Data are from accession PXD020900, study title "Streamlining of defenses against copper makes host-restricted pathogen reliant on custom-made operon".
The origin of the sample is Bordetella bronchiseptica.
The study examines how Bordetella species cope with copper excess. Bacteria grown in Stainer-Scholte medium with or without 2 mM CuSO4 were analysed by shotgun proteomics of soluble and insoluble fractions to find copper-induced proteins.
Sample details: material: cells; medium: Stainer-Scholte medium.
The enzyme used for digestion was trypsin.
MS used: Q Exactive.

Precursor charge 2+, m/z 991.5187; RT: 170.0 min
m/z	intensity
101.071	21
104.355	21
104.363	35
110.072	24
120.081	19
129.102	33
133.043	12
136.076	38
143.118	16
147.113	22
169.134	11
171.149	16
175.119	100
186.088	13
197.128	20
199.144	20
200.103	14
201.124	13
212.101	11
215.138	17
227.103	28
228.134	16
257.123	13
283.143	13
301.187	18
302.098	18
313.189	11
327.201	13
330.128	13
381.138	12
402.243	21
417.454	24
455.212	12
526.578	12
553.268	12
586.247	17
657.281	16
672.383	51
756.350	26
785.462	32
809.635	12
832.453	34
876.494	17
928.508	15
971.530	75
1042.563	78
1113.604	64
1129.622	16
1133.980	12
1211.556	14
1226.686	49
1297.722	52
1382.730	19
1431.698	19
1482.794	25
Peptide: VVDDAGQALAAGEIGNVQVR, confident
Mods: none | Elemental formula: C83H140N26O30 | Share of listed intensity explained: 55% | Cleavages seen: 11 of 19
Ions assigned: y1 175.12, y10 1042.56, y9 971.53, y11 1113.60, y13 1297.72, y6 672.38, y12 1226.69, y7 785.46, b8 756.35, y15 1482.79, y3 402.24, imm. Q 101.07, b2 199.14, internal DDA 302.10, a2 171.15, internal VQ 228.13, internal QA 200.10, internal AGQ 257.12, internal VDD 330.13, internal GQ 186.09, internal VQV 327.20, internal QAL 313.19